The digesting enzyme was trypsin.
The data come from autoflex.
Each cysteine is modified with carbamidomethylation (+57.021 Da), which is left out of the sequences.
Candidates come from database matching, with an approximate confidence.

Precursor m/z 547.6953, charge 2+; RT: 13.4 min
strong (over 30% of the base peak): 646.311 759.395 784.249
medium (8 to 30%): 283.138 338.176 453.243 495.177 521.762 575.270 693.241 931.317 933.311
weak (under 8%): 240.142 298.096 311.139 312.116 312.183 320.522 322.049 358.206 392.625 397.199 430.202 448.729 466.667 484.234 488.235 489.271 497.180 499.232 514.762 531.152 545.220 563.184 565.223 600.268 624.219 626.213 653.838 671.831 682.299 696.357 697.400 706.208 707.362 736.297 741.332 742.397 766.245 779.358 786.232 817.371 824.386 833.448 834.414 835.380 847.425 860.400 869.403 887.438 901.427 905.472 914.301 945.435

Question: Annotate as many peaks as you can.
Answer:
- 495.177: y_3
- 624.219: y_4
- 784.249: y_5
- 392.625: y_5(2+)
- 931.317: y_6
- 311.139: b_2
- 766.245: y_5-H2O

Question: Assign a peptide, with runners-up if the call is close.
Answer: YFCECCR
Match confidence: fairly high, 95%

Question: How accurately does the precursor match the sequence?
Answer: The m/z should be 547.6963 in theory, so the error is -1.7 ppm.

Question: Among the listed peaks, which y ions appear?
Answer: y3, y4, y5 and y6.

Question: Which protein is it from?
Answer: NEDD8 ultimate buster 1 (NUB1, Q9Y5A7), residues 265 to 271.

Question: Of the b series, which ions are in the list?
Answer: b2.